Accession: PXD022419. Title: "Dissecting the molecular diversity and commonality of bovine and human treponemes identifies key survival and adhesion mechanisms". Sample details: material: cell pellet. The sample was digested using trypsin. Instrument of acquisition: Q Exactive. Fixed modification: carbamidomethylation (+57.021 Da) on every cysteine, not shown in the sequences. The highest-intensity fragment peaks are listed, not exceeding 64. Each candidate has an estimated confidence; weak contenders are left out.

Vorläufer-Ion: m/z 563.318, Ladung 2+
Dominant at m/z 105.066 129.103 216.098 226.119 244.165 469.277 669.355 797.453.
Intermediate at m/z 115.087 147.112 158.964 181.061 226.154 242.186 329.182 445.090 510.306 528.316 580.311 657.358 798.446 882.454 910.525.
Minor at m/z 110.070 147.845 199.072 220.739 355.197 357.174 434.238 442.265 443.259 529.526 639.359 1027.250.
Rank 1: SQLKAEPQPK, probability 99%
Modifications: none; Monoisotopic mass: 1124.6190 Da; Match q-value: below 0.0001
Fragment annotation: 216.098 [b2+], 244.165 [y2+], 129.103 [y1-H2O+], 469.277 [y4+], 226.119 [internal-PQ], 669.355 [y6+], 797.453 [y7+], 226.154 [y2-H2O+], 147.112 [y1+], 657.358 [b6+], 910.525 [y8+], 329.182 [b3+], 242.186 [internal-LK], 528.316 [b5+], 580.311 [y5-H2O+], 510.306 [b5-H2O+], 199.072 [b2-NH3+], 442.265 [internal-LKAE], 355.197 [y3-NH3+]